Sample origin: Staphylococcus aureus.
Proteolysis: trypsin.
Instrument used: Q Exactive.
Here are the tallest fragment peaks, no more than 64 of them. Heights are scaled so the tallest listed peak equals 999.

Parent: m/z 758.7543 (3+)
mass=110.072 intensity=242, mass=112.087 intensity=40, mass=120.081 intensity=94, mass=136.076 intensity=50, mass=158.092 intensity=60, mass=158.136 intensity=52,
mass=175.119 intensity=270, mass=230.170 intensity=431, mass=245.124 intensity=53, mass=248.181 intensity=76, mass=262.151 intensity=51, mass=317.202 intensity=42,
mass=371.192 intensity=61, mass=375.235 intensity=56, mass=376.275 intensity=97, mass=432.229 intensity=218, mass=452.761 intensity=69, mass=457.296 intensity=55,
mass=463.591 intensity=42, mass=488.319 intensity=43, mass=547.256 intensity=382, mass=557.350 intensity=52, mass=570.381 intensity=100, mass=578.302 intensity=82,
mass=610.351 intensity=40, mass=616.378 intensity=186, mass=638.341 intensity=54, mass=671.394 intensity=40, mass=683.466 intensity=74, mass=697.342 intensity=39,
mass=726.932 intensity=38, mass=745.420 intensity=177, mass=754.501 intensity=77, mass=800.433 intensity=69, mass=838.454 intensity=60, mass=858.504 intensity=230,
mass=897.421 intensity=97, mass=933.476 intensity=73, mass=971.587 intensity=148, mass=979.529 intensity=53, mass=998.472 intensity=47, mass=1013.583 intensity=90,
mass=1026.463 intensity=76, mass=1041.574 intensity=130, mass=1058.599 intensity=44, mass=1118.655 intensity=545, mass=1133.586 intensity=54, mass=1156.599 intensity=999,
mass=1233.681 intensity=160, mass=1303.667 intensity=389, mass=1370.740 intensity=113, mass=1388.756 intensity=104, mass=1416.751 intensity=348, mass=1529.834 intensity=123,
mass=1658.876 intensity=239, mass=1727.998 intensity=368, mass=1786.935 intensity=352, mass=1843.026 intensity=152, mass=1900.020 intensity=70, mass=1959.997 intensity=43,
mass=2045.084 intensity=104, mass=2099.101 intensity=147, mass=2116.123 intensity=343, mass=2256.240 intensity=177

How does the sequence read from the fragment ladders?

The precursor has m/z 758.7543 and charge 3+, which gives a neutral mass of 2273.241 Da.

Stepping through the y ions from the C-terminus, beginning from water plus a proton (19.018):
y1 175.119: +156.101 = R
y2 262.151: +87.032 = S
y3 375.235: +113.084 = L/I
y4 488.319: +113.084 = L/I
y5 616.378: +128.059 = Q
y6 745.420: +129.042 = E
y7 858.504: +113.084 = L/I
y8 971.587: +113.083 = L/I
y9 1118.655: +147.068 = F
y10 1233.681: +115.026 = D
y11 1370.740: +137.059 = H
y12 1727.998: +357.258 = K(+229.16)
y13 1843.026: +115.028 = D
From the final y ion to the whole peptide (MH+): 431.22 = a gap that could be A + M, or D + S, after taking off the terminal +229.16

b series (read from the N-terminus; start 1.007, a proton):
b1 317.202: +316.195 = S with the terminal +229.16
b2 432.229: +115.027 = D
b3 547.256: +115.027 = D
b5 1041.574: +494.318 = a gap that could be H + K(+229.16)
b6 1156.599: +115.025 = D
b7 1303.667: +147.068 = F
b8 1416.751: +113.084 = L/I
b9 1529.834: +113.083 = L/I
b10 1658.876: +129.042 = E
b11 1786.935: +128.059 = Q
b12 1900.020: +113.085 = L/I
Gap between the last b ion and the whole peptide (MH+, less water): 356.22 = an open gap

The match is (tmt)-SDDK(tmt)HDFIIEQILSR (calculated mass 2273.242 Da). Note that the steps do not separate L from I.

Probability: 0.99
Peaks accounted for: Imm-H = 110.072 | Imm-R-NH3 = 112.087 | Imm-F = 120.081 | y1-NH3 = 158.092 | y1 = 175.119 | intact tag = 230.170 | y2-NH3 = 245.124 | y2 = 262.151 | b1 = 317.202 | internal IEQ = 371.192 | y3 = 375.235 | b2 = 432.229 | b4++ = 452.761 | y4 = 488.319 | b3 = 547.256 | internal DK(tmt)H = 610.351 | y5 = 616.378 | y6 = 745.420 | y7 = 858.504 | y8 = 971.587 | y14++ = 979.529 | a5 = 1013.583 | b5 = 1041.574 | y9 = 1118.655 | b6 = 1156.599 | y10 = 1233.681 | b7 = 1303.667 | y11 = 1370.740 | a8 = 1388.756 | b8 = 1416.751 | b9 = 1529.834 | b10 = 1658.876 | y12 = 1727.998 | b11 = 1786.935 | y13 = 1843.026 | b12 = 1900.020